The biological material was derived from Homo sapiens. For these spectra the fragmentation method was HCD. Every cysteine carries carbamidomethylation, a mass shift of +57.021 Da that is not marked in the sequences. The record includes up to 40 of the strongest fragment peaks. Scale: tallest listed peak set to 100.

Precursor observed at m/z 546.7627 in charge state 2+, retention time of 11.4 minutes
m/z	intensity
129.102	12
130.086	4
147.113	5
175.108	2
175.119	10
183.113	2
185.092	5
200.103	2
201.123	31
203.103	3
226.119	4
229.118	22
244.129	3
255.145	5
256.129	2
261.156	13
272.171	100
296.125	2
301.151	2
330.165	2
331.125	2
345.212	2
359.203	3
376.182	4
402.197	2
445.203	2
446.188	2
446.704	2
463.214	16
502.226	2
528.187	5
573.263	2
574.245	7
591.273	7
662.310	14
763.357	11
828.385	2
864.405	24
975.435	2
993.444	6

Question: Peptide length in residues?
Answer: Length: 10 residues.

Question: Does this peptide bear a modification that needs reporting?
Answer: No modifications to list.

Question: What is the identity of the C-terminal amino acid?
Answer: Lysine, symbol K.

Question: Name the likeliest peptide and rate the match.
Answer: VETTAQSDNK
Conf.: confident, 99%
Runners-up: none

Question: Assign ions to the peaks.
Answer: 201.123 is a2 | 864.405 is y8 | 229.118 is b2 | 463.214 is y4 | 662.310 is y6 | 261.156 is y2 | 129.102 is y1-H2O | 763.357 is y7 | 591.273 is y5 | 574.245 is y5-NH3 | 993.444 is y9 | 185.092 is int TT-H2O | 147.113 is y1 | 376.182 is y3 | 130.086 is y1-NH3 | 203.103 is int TT | 244.129 is y2-NH3 | 330.165 is b3 | 573.263 is y5-H2O | 975.435 is y9-H2O | 402.197 is int TTAQ | 301.151 is int TAQ | 331.125 is int QSD | 200.103 is int AQ | 445.203 is y4-H2O | 446.188 is y4-NH3 | 175.108 is int TT-CO

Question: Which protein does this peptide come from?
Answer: V-type proton ATPase catalytic subunit A (ATP6V1A, P38606), residues 555 to 564.

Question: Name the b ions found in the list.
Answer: b2 and b3.

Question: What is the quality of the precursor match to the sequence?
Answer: The calculated m/z is 546.7620, so the error is +1.2 ppm.

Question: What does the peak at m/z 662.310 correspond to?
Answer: The ion at m/z 662.310 is y6, corresponding to the last 6 residues (AQSDNK), charge 1+.